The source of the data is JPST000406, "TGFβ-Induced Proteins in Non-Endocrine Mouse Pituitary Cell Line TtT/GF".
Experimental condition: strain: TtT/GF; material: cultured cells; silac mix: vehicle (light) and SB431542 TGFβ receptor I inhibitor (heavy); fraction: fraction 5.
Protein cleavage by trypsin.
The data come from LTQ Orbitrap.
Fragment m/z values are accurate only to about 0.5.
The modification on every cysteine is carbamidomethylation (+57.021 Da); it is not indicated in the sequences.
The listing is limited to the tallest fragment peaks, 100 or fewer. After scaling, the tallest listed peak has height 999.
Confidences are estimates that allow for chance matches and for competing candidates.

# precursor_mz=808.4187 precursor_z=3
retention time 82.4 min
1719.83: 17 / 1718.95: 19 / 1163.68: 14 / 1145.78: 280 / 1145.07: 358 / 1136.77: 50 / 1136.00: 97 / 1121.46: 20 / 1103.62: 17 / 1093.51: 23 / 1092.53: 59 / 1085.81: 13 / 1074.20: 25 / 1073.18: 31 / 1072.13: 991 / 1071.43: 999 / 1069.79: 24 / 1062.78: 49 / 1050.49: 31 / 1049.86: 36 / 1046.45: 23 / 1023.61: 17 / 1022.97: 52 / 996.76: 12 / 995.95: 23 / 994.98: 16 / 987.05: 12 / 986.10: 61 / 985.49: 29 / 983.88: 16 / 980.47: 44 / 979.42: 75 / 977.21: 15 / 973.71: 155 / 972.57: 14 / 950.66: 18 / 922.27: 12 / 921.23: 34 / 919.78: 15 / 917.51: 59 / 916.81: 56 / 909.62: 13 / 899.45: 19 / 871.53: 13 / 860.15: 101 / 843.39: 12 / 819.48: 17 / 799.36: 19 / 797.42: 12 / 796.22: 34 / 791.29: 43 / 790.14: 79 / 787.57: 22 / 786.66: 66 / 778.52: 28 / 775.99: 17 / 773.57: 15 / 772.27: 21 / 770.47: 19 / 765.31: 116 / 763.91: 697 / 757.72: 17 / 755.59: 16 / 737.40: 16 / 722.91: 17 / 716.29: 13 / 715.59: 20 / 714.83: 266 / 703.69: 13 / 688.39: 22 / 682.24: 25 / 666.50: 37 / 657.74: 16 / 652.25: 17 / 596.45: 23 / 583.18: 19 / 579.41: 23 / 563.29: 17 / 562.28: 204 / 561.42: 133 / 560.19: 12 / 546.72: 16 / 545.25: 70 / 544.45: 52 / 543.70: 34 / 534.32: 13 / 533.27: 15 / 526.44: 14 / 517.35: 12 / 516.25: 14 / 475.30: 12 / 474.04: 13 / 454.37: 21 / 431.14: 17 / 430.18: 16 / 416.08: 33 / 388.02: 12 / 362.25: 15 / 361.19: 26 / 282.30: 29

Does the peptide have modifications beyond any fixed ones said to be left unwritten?
Yes; a heavy SILAC label on K1 and a heavy SILAC label on K21.

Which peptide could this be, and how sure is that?
K[Label:13C(6)]FPVLNPATEEVICHVEEGDK[Label:13C(6)] [99%]

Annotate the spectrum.
b2 (282.30), b3-H2O (361.19), y4 (454.37), y10++ (596.45), b12++ (666.50), y6 (682.24), b6-NH3 (688.39), y19+++ (714.83), y20+++ (763.91), y15++ (860.15), y16++ (916.81), b16++ (921.23), y17++ (973.71), y8 (979.42), y8 M+1 (980.47), b17++ (985.49), y18++ (1022.97), y19++ (1071.43), y9 (1092.53), y9 M+1 (1093.51), b20++ or y20-H2O++ (1136.00), y20++ (1145.07)

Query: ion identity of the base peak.
The ion y19++ accounts for m/z 1071.43: the last 19 residues (PVLNPATEEVICHVEEGDK), charge 2+.

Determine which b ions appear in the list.
b2, b12, b16 and b17.